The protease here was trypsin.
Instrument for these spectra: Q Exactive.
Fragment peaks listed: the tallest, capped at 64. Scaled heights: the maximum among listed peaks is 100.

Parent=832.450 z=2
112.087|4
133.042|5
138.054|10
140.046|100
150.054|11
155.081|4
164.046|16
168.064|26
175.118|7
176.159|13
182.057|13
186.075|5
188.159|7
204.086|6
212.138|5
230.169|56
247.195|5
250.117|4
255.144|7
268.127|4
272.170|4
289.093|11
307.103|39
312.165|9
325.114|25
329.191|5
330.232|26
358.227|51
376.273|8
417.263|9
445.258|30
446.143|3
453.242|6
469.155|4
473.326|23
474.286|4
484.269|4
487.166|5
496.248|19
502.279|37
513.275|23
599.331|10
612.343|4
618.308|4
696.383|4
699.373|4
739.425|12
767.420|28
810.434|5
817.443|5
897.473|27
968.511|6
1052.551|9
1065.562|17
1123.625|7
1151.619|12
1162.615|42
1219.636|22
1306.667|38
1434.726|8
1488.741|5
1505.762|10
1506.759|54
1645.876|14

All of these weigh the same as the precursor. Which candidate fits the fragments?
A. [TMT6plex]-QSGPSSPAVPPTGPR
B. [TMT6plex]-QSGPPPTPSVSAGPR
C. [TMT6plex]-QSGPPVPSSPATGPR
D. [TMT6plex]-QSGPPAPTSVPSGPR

D, which is [TMT6plex]-QSGPPAPTSVPSGPR. How many b and y ions does each candidate match? 11 for A, 13 for B, 13 for C and 20 for D.

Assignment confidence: 99%
Ions assigned: 230.169 -> cleaved tag, 358.227 -> b1, 1162.615 -> y12, 1306.667 -> y14, 502.279 -> b3, 445.258 -> b2, 767.420 -> b6, 897.473 -> y9, 330.232 -> a1, 513.275 -> y5, 1219.636 -> y13, 496.248 -> y5-NH3, 1065.562 -> y11, 1151.619 -> b10, 739.425 -> a6, 599.331 -> b4, 1052.551 -> b9, 312.165 -> y3-NH3, 417.263 -> a2, 255.144 -> y2-NH3, 1123.625 -> a10, 175.118 -> y1, 968.511 -> y10, 329.191 -> y3, 612.343 -> y6, 272.170 -> y2, 699.373 -> y7, 474.286 -> a3, 696.383 -> b5, 155.081 -> int GP, 484.269 -> b3-H2O, 112.087 -> imm(R-NH3)